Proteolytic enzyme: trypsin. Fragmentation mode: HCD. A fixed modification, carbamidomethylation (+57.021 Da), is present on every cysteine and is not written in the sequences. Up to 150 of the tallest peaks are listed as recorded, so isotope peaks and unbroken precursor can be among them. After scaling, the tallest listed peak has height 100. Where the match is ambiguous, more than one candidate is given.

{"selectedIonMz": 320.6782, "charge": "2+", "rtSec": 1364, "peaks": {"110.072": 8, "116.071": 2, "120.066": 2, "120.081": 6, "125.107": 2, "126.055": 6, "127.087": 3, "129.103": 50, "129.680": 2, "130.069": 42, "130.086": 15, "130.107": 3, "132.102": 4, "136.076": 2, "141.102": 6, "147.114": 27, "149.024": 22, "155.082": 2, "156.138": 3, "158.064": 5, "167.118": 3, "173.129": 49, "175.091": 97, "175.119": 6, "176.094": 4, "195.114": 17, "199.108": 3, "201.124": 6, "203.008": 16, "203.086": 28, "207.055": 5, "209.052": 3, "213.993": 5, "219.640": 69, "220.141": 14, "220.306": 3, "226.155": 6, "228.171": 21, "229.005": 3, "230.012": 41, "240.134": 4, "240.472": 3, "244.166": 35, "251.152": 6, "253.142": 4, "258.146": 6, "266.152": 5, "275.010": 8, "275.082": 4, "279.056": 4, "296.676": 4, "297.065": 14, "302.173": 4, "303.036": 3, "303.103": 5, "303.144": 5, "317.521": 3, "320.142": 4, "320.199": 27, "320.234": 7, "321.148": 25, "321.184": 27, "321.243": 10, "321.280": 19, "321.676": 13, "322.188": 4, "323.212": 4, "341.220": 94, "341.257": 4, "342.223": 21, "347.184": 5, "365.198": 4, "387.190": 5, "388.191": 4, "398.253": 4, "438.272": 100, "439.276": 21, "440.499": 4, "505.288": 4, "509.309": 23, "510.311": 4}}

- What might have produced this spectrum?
  MAPPPK
Certainty: high

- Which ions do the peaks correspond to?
  y1-H2O = 129.103, y1-NH3 = 130.086, y1 = 147.114, internal-PP-CO = 167.118, a2 = 175.091, a2+i = 176.094, internal-PP = 195.114, b2 = 203.086, y4^2 = 219.640, y4^2+i = 220.141, y2-H2O = 226.155, y2 = 244.166, internal-APP = 266.152, y3-H2O = 323.212, y3 = 341.220, y3+i = 342.223, y4 = 438.272, y4+i = 439.276, y5 = 509.309, y5+i = 510.311

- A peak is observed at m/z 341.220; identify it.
  At m/z 341.220: y3, corresponding to the last 3 residues (PPK), charge 1+.

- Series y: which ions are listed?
  y1, y2, y3, y4 and y5.